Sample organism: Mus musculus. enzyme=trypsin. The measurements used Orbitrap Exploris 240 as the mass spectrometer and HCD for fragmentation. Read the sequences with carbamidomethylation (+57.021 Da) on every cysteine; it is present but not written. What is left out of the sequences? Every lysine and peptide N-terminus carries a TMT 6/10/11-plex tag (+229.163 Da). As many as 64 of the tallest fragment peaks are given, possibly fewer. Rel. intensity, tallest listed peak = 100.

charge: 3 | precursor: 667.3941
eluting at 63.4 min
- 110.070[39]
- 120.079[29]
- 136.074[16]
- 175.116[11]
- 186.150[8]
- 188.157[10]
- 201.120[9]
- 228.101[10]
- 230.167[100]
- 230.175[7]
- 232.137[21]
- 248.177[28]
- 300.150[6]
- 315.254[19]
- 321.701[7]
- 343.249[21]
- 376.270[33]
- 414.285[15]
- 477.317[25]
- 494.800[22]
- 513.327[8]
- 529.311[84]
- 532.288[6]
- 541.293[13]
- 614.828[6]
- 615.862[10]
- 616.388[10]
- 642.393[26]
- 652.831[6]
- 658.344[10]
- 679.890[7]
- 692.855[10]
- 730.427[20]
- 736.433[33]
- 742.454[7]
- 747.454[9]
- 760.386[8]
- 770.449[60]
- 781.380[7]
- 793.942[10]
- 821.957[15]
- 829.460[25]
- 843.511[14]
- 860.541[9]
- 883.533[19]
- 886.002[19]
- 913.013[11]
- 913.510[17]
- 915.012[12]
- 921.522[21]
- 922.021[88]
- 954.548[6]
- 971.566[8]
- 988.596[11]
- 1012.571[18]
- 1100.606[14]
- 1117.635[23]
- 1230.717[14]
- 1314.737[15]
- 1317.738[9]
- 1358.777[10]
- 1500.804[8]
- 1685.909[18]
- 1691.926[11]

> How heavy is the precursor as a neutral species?
It is 1999.160 Da, since (m/z − 1.00728) × 3 gives that value.

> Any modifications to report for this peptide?
Negative.

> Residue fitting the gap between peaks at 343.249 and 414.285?
The residue matching the gap of 71.036 is alanine (A), residue mass 71.037.

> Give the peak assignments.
[(230.17, "tag ion"), (300.15, "int ADI"), (315.25, "a1"), (343.25, "b1"), (376.27, "y1"), (414.29, "b2"), (477.32, "y2"), (494.80, "y6++"), (529.31, "b3"), (615.86, "y8++"), (616.39, "y3-NH3"), (642.39, "b4"), (679.89, "y9++"), (730.43, "y4-NH3"), (736.43, "y10++"), (742.45, "a5"), (747.45, "y4"), (770.45, "b5"), (793.94, "y11++"), (829.46, "y12++"), (843.51, "y5-NH3"), (860.54, "y5"), (883.53, "b6"), (971.57, "y6-NH3"), (988.60, "y6"), (1012.57, "b7"), (1100.61, "y7-NH3"), (1117.64, "y7"), (1230.72, "y8"), (1358.78, "y9")]

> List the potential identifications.
LADIQIEQLNRTK, 0.99